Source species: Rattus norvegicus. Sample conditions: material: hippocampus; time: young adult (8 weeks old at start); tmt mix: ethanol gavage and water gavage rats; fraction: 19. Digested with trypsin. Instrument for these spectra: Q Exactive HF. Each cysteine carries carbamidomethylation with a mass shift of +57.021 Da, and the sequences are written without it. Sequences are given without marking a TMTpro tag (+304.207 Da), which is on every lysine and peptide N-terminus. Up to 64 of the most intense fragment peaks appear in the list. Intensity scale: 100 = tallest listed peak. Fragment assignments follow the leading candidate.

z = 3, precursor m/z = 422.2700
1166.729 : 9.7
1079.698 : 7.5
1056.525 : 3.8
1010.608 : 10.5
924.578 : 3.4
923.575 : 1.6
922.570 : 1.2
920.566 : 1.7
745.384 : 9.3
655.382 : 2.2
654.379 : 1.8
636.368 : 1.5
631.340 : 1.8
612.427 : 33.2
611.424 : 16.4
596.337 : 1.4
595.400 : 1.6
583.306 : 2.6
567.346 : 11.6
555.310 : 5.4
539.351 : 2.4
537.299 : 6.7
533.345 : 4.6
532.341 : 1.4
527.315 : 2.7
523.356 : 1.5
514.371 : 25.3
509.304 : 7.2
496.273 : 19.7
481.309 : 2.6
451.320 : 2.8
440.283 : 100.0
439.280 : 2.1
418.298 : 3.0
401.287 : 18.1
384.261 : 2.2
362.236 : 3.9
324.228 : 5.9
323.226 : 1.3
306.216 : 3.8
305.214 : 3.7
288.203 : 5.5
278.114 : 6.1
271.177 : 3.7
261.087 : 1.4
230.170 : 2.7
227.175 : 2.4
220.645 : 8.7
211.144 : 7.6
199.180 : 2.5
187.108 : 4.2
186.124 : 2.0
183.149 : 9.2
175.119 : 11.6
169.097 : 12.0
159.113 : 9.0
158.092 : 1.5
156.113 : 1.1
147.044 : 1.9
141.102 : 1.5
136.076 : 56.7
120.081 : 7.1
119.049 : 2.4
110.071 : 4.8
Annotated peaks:
imm(Y)	136.08
y1-NH3	158.09
y1	175.12
y2-NH3	271.18
y2	288.20
intact tag	305.21
y5 2+	306.22
internal PLL	324.23
y3-NH3	384.26
y3	401.29
y4	514.37
y5	611.42
b3-H2O	636.37
b3	654.38
Candidate sequences:
1. VSYPLLIR | 98%
Molecular formula: C54[13C]7H102N12[15N]2O14
Monoisotopic mass: 1263.7875 Da
Share of listed intensity explained: 31%
Bond coverage: 5 of 7
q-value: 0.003
Protein match: Contactin-associated protein 1 (Cntnap1, P97846)
Order taken from the database: V1-Y3